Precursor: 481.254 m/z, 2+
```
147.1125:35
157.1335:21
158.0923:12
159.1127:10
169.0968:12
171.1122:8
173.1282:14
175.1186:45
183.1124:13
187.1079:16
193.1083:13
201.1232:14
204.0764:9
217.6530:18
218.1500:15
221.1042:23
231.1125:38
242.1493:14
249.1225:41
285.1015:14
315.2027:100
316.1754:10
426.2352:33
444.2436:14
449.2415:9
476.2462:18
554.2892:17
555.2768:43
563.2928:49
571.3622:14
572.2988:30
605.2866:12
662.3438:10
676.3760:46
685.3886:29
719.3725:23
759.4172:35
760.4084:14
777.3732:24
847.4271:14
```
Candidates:
#1 EFIQEPAK (99%)
Modified residues: none
Matched intensity: 40%
Cleavages seen: 6 of 7
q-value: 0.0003
Organism: Homo sapiens
Observed mass: 960.493 Da
Order not fixed by the main ion series: E1-F2
Interpreted peaks:
```
147.1125:35 = y1+
157.1335:21 = none
158.0923:12 = none
159.1127:10 = none
169.0968:12 = none
171.1122:8 = none
173.1282:14 = none
175.1186:45 = none
183.1124:13 = none
187.1079:16 = none
193.1083:13 = none
201.1232:14 = y2-NH3+
204.0764:9 = none
217.6530:18 = none
218.1500:15 = y2+
221.1042:23 = none
231.1125:38 = none
242.1493:14 = none
249.1225:41 = a2+
285.1015:14 = none
315.2027:100 = y3+
316.1754:10 = none
426.2352:33 = y4-H2O+
444.2436:14 = y4+
449.2415:9 = none
476.2462:18 = none
554.2892:17 = y5-H2O+
555.2768:43 = y5-NH3+
563.2928:49 = none
571.3622:14 = none
572.2988:30 = y5+
605.2866:12 = none
662.3438:10 = none
676.3760:46 = none
685.3886:29 = y6+
719.3725:23 = none
759.4172:35 = none
760.4084:14 = none
777.3732:24 = none
847.4271:14 = none
```

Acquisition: Material from Homo sapiens was analysed. Conditions of this sample: material: cells; extract: streptavidin pull-down of biotinylated proteins. Digestion: trypsin. Recorded on Q Exactive HF. The software merged each recognised isotope cluster into one peak at charge 1.